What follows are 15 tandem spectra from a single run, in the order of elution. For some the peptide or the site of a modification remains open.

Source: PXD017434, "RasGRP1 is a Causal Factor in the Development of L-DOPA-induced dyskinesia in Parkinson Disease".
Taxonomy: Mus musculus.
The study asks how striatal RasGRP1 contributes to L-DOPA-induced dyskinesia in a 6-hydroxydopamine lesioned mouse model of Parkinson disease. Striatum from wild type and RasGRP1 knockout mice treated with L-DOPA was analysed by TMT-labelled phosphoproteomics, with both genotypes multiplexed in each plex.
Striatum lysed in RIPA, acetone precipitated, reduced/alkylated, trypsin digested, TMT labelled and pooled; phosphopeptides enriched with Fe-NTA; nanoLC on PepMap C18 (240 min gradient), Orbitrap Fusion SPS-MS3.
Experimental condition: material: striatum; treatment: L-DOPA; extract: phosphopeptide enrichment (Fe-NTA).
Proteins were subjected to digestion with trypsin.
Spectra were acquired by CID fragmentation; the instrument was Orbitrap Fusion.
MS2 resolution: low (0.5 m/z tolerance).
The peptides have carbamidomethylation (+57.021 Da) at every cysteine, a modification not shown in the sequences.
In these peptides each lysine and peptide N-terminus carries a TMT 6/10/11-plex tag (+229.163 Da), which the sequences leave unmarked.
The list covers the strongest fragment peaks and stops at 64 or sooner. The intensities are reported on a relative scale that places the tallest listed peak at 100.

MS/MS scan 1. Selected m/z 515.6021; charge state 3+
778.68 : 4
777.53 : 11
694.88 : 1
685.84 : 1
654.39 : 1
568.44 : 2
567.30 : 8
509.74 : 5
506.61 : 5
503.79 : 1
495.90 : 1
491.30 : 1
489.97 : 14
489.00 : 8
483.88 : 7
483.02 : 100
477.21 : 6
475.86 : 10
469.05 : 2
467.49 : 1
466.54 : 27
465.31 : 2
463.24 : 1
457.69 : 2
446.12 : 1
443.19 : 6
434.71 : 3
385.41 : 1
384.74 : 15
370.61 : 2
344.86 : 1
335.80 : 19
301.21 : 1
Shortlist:
- QSRS[+79.9663]PLPSHAR (0.80)
Labelled peaks:
| m/z | ion |
|---|---|
| 335.80 | b4-98^2 |
| 483.02 | precursor-98^3 |
| 489.97 | b6^2 |
| 509.74 | precursor-18^3 |
| 567.30 | y5 |
| 568.44 | y5 13C |
| 777.53 | y7 |
| 778.68 | y7 13C |

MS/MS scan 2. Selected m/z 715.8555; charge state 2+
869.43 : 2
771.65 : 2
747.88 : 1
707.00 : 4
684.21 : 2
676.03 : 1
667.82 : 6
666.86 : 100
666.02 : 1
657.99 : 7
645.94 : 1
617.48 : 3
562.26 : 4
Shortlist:
- KS[+79.9663]DGENSR (0.60)
Labelled peaks:
| m/z | ion |
|---|---|
| 562.26 | y5 |
| 666.86 | precursor-98^2 |
| 707.00 | precursor-18^2 |
| 771.65 | b3-98 |
| 869.43 | b3 |

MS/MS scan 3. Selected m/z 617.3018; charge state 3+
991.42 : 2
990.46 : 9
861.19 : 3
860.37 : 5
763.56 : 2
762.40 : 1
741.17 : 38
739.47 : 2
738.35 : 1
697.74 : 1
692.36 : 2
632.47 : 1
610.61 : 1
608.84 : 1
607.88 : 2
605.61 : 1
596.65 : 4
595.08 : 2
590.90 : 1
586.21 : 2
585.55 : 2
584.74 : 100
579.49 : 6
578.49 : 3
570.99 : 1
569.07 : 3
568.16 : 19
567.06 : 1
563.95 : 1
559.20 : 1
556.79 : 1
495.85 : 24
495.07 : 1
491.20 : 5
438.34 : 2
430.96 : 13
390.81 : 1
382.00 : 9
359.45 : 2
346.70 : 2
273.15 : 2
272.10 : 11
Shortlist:
- EPPGGAHDPAPRS[+79.9663]PR (0.99)
Precursor error: +0.0 ppm; Intensity explained: 74%; Organism: Mus musculus
Labelled peaks:
| m/z | ion |
|---|---|
| 272.10 | y2 |
| 346.70 | y5^2 |
| 382.00 | y7-98^2 or y6^2 |
| 430.96 | y7^2 |
| 495.85 | b8^2 |
| 584.74 | precursor-98^3 |
| 741.17 | b13-98^2 |
| 860.37 | y7 |
| 861.19 | y7 13C |
| 990.46 | b8 |
| 991.42 | b8 13C |

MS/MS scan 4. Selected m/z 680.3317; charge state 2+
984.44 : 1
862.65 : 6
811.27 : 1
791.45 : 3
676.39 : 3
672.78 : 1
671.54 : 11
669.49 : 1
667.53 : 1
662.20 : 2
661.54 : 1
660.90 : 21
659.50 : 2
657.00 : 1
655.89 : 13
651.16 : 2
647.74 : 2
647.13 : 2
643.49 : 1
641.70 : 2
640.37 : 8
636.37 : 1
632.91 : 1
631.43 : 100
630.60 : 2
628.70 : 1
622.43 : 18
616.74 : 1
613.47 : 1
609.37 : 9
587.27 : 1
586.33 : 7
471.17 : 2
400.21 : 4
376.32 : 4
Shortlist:
- TS[+79.9663]ADGNEK (0.65)
- T[+79.9663]SADGNEK (0.35)
Organism: Mus musculus
Labelled peaks, taking the likeliest candidate:
| m/z | ion |
|---|---|
| 376.32 | y1 |
| 400.21 | b2-98 |
| 586.33 | b4-98 |
| 587.27 | b4-98 13C |
| 631.43 | precursor-98^2 |
| 659.50 | y4-17 |
| 671.54 | precursor-18^2 |
| 676.39 | y4 |
| 791.45 | y5 |
| 862.65 | y6 |

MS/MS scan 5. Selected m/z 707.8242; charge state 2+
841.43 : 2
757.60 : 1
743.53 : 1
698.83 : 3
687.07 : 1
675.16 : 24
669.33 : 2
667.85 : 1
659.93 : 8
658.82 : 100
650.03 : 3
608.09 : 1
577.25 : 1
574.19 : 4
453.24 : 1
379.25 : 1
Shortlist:
- ASGEPS[+79.9663]VESSR (0.40)
- ASGEPSVES[+79.9663]SR (0.15)
- ASGEPSVESS[+79.9663]R (0.05)
Labelled peaks, taking the likeliest candidate:
| m/z | ion |
|---|---|
| 574.19 | b4 |
| 658.82 | precursor-98^2 |
| 698.83 | precursor-18^2 |

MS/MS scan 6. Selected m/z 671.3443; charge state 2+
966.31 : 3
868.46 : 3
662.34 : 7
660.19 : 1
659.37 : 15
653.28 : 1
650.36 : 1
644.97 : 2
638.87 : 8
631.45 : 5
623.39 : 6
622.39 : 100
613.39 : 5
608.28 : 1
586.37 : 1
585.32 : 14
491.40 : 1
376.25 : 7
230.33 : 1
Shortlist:
- ASGAS[+79.9663]PADK (0.85)
- AS[+79.9663]GASPADK (0.05)
Precursor error: -0.2 ppm; Intensity explained: 83%; Organism: Mus musculus
Labelled peaks, taking the likeliest candidate:
| m/z | ion |
|---|---|
| 376.25 | y1 |
| 585.32 | b5-98 |
| 586.37 | b5-98 13C |
| 622.39 | precursor-98^2 |
| 659.37 | y4 |
| 660.19 | y4 13C |
| 662.34 | precursor-18^2 |
| 868.46 | b8-98 |
| 966.31 | b8 |

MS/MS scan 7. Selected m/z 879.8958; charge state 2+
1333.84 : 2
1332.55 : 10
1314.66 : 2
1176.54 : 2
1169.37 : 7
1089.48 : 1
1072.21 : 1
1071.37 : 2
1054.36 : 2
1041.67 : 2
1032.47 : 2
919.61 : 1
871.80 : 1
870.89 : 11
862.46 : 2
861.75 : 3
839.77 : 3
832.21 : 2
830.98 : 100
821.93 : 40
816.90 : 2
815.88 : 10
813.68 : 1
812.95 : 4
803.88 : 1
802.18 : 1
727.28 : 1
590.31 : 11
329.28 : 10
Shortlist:
- STGDSQNLGSSS[+79.9663]PGR (0.75)
- STGDSQNLGSS[+79.9663]SPGR (0.15)
Organism: Mus musculus
Labelled peaks, taking the likeliest candidate:
| m/z | ion |
|---|---|
| 329.28 | y3 |
| 590.31 | b4 |
| 830.98 | precursor-98^2 |
| 870.89 | precursor-18^2 |
| 1032.47 | b8 |
| 1089.48 | b9 |
| 1169.37 | y11 |
| 1176.54 | b10 |
| 1332.55 | b12-98 |

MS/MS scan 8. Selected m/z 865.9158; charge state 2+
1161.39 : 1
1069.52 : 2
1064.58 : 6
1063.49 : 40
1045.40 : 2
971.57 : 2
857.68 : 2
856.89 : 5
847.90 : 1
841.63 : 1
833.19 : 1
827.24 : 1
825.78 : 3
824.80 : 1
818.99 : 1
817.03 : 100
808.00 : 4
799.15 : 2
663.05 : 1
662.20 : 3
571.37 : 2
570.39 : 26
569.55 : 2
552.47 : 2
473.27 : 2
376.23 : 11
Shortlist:
- TSEDTSSGS[+79.9663]PPK (0.65)
- TSEDTSS[+79.9663]GSPPK (0.10)
- TSEDTS[+79.9663]SGSPPK (0.10)
- TSEDT[+79.9663]SSGSPPK (0.05)
Organism: Mus musculus
Labelled peaks, taking the likeliest candidate:
| m/z | ion |
|---|---|
| 376.23 | y1 |
| 473.27 | y2 |
| 570.39 | y3 |
| 571.37 | y3 13C |
| 662.20 | b4 |
| 663.05 | b4 13C |
| 817.03 | precursor-98^2 |
| 856.89 | precursor-18^2 |
| 971.57 | y8-98 |
| 1063.49 | b9-98 |
| 1064.58 | b9-98 13C |
| 1161.39 | b9 |

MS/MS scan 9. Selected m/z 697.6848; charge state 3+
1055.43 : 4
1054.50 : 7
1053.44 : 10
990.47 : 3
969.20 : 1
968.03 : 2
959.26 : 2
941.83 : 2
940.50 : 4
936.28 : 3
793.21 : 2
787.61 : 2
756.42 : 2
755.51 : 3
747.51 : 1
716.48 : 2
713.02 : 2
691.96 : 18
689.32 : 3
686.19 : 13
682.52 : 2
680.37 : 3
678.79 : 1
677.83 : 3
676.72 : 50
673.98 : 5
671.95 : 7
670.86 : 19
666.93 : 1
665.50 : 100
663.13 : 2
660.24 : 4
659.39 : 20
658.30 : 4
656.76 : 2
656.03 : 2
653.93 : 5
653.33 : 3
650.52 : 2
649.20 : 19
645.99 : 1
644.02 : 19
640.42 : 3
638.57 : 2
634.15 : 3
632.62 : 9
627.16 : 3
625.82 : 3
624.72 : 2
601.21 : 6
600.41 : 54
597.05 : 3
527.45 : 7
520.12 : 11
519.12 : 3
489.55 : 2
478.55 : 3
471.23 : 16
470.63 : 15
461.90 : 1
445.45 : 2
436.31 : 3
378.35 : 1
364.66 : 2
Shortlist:
- TSTPVRS[+79.9663]PGGSTM[+15.9949]MK (0.80)
Labelled peaks:
| m/z | ion |
|---|---|
| 471.23 | b7-98^2 |
| 520.12 | b7^2 |
| 527.45 | y8^2 |
| 665.50 | precursor-98^3 |
| 691.96 | precursor-18^3 |
| 755.51 | y4 |
| 940.50 | b7-98 |
| 1053.44 | y8 |
| 1054.50 | y8 13C |

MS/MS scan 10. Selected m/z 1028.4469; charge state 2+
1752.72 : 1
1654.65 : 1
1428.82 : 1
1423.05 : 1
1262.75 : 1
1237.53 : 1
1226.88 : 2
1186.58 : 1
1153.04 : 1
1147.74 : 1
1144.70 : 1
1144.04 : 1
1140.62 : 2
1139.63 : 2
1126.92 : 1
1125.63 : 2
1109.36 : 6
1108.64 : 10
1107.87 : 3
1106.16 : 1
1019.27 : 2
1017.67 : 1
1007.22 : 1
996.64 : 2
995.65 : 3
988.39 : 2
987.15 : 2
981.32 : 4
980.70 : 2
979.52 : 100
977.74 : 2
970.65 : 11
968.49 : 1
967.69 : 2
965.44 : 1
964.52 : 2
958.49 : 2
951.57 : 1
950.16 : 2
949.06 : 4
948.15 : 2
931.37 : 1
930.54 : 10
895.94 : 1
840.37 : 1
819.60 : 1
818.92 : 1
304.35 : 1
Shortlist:
- YYGVS[+79.9663]SRDAAEEDER (0.30)
- YYGVSS[+79.9663]RDAAEEDER (0.30)
Labelled peaks, taking the likeliest candidate:
| m/z | ion |
|---|---|
| 979.52 | precursor-98^2 |
| 1139.63 | b8-98 |

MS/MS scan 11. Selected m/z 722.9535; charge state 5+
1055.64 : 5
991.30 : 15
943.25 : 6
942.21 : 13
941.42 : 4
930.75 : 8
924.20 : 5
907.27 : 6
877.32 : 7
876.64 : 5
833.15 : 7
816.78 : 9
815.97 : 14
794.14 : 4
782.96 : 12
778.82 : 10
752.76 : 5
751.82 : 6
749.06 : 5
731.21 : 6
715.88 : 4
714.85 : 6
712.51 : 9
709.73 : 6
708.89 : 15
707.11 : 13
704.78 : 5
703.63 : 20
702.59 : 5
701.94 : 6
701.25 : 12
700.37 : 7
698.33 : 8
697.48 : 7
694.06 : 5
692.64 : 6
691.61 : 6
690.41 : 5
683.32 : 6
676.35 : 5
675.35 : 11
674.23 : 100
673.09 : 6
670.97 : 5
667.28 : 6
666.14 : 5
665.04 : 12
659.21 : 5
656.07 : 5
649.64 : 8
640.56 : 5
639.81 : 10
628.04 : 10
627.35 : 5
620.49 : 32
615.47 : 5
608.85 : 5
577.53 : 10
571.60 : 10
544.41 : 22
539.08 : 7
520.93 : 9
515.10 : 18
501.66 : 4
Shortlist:
- KAEGATLSNATGAVESTSQAGDRGSVSSY[+79.9663]DR (0.45)
- KAEGATLSNATGAVESTSQAGDRGS[+79.9663]VSSYDR (0.20)
- KAEGATLSNATGAVESTSQAGDRGSVSS[+79.9663]YDR (0.15)
- KAEGATLSNATGAVESTSQAGDRGSVS[+79.9663]SYDR (0.15)
Organism: Mus musculus
Labelled peaks, taking the likeliest candidate:
| m/z | ion |
|---|---|
| 515.10 | y3-18 |
| 620.49 | y4 |
| 628.04 | y17^3 |
| 639.81 | y11^2 |
| 707.11 | y5 |
| 782.96 | y14^2 |
| 815.97 | b13^2 |
| 942.21 | y28^3 |
| 991.30 | y18^2 |

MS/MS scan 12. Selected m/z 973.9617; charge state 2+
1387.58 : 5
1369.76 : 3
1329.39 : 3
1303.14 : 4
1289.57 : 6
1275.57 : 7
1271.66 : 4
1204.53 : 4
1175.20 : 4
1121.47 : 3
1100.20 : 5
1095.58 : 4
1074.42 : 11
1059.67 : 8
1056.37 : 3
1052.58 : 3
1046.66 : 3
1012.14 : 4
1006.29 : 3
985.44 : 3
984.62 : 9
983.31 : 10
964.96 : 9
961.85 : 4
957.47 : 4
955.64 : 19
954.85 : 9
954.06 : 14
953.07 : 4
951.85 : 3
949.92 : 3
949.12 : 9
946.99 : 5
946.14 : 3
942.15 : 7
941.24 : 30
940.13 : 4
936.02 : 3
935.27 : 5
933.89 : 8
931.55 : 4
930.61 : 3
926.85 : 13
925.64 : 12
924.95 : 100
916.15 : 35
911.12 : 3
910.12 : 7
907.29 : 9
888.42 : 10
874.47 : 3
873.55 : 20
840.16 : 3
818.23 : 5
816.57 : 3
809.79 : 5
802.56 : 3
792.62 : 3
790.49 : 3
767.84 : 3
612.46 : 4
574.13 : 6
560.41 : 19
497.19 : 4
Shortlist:
- TSSS[+79.9663]SEWPSEPSK (0.30)
- TS[+79.9663]SSSEWPSEPSK (0.25)
- TSS[+79.9663]SSEWPSEPSK (0.20)
- T[+79.9663]SSSSEWPSEPSK (0.10)
Organism: Mus musculus
Labelled peaks, taking the likeliest candidate:
| m/z | ion |
|---|---|
| 560.41 | y3 |
| 790.49 | b6-98 |
| 873.55 | y6 |
| 874.47 | y6 13C |
| 888.42 | b6 |
| 924.95 | precursor-98^2 |
| 964.96 | precursor-18^2 |
| 1059.67 | y7 |
| 1074.42 | b7 |
| 1289.57 | b10-98 |
| 1387.58 | b10 |

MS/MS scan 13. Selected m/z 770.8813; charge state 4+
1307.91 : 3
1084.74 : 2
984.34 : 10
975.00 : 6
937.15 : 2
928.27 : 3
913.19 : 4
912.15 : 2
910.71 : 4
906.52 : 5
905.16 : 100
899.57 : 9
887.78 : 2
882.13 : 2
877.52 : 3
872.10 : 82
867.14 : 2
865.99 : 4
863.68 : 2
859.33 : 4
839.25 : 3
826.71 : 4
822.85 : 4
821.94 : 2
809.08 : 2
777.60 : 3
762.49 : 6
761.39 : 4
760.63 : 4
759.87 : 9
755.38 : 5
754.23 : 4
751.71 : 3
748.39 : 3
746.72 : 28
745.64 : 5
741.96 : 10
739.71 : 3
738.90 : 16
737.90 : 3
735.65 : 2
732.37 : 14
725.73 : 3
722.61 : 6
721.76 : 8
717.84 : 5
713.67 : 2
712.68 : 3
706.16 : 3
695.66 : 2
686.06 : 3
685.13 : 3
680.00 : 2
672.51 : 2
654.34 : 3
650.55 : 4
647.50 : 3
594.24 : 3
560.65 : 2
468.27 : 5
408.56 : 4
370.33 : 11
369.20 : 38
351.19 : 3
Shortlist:
- AVSS[+79.9663]PPTS[+79.9663]PRPGSAATISSSASNIVPPR (0.10)
- AVSSPPTSPRPGSAATISS[+79.9663]SAS[+79.9663]NIVPPR (0.10)
- AVSSPPTSPRPGSAATISSS[+79.9663]AS[+79.9663]NIVPPR (0.10)
- AVSS[+79.9663]PPTSPRPGSAATISSSAS[+79.9663]NIVPPR (0.05)
Labelled peaks, taking the likeliest candidate:
| m/z | ion |
|---|---|
| 351.19 | y3-18 |
| 369.20 | y3 |
| 370.33 | y3 13C |
| 468.27 | y4 |
| 654.34 | b4 |
| 746.72 | precursor-98^4 |
| 984.34 | b17^2 |
| 1307.91 | b25-98^2 |

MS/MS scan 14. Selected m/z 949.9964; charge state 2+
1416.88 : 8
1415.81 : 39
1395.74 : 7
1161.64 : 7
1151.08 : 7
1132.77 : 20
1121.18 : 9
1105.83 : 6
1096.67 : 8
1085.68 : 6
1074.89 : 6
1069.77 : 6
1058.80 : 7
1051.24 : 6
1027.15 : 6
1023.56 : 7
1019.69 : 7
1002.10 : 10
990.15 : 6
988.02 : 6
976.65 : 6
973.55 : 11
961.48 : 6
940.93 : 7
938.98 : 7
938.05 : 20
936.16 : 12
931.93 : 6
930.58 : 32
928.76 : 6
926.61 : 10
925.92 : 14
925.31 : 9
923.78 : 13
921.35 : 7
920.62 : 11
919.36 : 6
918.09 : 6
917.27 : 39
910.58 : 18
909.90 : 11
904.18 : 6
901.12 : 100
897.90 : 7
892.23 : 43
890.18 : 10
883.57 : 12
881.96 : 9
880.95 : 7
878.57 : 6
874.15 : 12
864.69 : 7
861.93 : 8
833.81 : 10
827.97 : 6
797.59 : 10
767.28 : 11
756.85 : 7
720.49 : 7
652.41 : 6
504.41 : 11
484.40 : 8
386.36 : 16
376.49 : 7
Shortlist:
- SS[+79.9663]PADLVTVTDQK (0.85)
- S[+79.9663]SPADLVTVTDQK (0.15)
Precursor error: -1.1 ppm; Intensity explained: 35%; Organism: Mus musculus
Labelled peaks, taking the likeliest candidate:
| m/z | ion |
|---|---|
| 386.36 | b2-98 |
| 484.40 | b2 |
| 504.41 | y2 |
| 652.41 | b4 |
| 720.49 | y4 |
| 767.28 | b5 |
| 901.12 | precursor-98^2 |
| 920.62 | y6 |
| 961.48 | b7-18 |
| 1019.69 | y7 |
| 1132.77 | y8 |
| 1161.64 | b9-18 |
| 1395.74 | b11 |
| 1415.81 | y11 |
| 1416.88 | y11 13C |

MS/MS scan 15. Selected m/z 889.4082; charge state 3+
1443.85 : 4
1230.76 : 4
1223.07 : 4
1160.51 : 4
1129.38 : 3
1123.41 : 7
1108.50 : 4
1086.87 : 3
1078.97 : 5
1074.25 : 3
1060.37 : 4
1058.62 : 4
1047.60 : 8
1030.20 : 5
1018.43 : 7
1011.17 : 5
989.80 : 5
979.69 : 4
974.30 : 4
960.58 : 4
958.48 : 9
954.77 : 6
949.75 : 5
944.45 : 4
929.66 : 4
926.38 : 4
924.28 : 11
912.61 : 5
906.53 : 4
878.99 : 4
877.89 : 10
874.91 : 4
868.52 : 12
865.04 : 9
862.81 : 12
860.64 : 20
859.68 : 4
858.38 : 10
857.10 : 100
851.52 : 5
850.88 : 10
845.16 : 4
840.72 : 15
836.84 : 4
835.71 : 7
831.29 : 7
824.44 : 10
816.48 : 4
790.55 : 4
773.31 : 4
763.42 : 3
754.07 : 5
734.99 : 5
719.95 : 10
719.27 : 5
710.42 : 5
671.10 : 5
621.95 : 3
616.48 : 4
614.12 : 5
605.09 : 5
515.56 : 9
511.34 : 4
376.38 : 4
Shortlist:
- LYSSM[+15.9949]S[+79.9663]DTNLAEAGLNYHAQR (0.40)
- LYSS[+79.9663]M[+15.9949]SDTNLAEAGLNYHAQR (0.20)
- LYS[+79.9663]SM[+15.9949]SDTNLAEAGLNYHAQR (0.20)
Organism: Mus musculus
Labelled peaks, taking the likeliest candidate:
| m/z | ion |
|---|---|
| 511.34 | y4 |
| 515.56 | y9^2 |
| 719.27 | b10^2 |
| 857.10 | precursor-98^3 |
| 958.48 | y8 |